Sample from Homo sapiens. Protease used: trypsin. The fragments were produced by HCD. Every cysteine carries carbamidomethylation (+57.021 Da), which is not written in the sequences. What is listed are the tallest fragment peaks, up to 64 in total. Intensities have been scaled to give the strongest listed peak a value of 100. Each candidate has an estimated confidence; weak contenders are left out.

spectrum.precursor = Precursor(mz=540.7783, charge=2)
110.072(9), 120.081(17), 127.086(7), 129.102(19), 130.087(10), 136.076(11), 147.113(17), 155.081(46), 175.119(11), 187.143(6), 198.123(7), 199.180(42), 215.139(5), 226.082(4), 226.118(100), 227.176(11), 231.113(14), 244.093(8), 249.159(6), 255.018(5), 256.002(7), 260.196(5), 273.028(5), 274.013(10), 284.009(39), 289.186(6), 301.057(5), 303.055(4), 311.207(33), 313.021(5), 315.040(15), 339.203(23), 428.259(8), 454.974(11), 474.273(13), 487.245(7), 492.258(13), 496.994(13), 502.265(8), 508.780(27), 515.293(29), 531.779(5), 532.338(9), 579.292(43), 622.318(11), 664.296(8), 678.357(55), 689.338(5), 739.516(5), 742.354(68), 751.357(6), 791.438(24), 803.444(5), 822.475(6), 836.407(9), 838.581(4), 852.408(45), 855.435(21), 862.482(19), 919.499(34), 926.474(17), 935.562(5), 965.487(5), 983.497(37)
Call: PGALYSGLM[+15.9949]R (firm)
Modified residues: oxidation on M9; Monoisotopic mass: 1079.5434 Da; Backbone bonds with an ion: 7 of 9; Observed mass: 1079.542 Da; Residues the ladder does not order: G7-M9
Ions assigned:
| m/z | ion |
|---|---|
| 226.118 | b3 |
| 742.354 | y6 |
| 678.357 | y6-64 |
| 155.081 | b2 |
| 579.292 | y5 |
| 983.497 | y9 |
| 919.499 | y9-64 |
| 311.207 | a4 |
| 515.293 | y5-64 |
| 508.780 | parent-64(2+) |
| 791.438 | y7-64 |
| 339.203 | b4 |
| 855.435 | y7 |
| 862.482 | y8-64 |
| 926.474 | y8 |
| 492.258 | y4 |
| 474.273 | a5 |
| 175.119 | y1 |
| 136.076 | immonium Y |
| 502.265 | b5 |
| 428.259 | y4-64 |
| 127.086 | a2 |
| 198.123 | a3 |
| 965.487 | y9-18 |
| 531.779 | parent-18(2+) |